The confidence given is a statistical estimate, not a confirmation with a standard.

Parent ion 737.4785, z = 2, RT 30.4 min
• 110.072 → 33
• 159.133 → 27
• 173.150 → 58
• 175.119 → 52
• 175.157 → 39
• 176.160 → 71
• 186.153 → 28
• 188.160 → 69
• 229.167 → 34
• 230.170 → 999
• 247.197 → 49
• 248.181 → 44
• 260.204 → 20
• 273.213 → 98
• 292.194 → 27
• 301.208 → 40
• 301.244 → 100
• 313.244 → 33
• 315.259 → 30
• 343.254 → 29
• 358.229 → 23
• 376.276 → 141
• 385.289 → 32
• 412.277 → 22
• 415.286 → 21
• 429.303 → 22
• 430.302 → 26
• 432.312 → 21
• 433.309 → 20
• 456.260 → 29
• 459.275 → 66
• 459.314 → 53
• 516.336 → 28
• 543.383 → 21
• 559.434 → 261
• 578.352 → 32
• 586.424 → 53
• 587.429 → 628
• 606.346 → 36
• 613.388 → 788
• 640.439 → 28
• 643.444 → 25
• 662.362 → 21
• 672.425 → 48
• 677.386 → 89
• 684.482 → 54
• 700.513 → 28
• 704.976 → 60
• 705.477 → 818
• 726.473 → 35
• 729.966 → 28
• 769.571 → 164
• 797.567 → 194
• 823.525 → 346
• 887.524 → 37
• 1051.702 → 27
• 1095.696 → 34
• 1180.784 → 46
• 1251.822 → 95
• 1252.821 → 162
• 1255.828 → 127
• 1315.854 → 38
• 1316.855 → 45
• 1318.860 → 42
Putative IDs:
- (tmt)-K(tmt)PIPGM(ox)K(tmt)	0.90
PTMs: a TMT 6/10/11-plex tag on the N-terminus, a TMT 6/10/11-plex tag on K1, oxidation on M6 and a TMT 6/10/11-plex tag on K7; Chemical formula: C59[13C]12H123N12[15N]3O15S; Mass error: +4.5 ppm; Explained intensity: 68%; Bond coverage: 4 of 6; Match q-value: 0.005; Neutral mass: 1472.942 Da
Assigned peaks: {"intact tag": 230.170, "y(1)": 376.276, "y(2)-CH4SO": 459.314, "y(3)-CH4SO": 516.336, "a(1)": 559.434, "b(1)": 587.429, "y(4)-CH4SO": 613.388, "y(4)": 677.386, "b(2)": 684.482, "precursor-CH4SO(2+)": 705.477, "y(5)-CH4SO": 726.473, "a(3)": 769.571, "b(3)": 797.567, "y(6)-CH4SO": 823.525, "y(6)": 887.524}

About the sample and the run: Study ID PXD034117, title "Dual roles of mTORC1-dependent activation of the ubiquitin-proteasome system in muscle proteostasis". This one is from Mus musculus. Sample details: material: skeletal muscle. The digestion used trypsin. Note that the instrument was Q Exactive HF.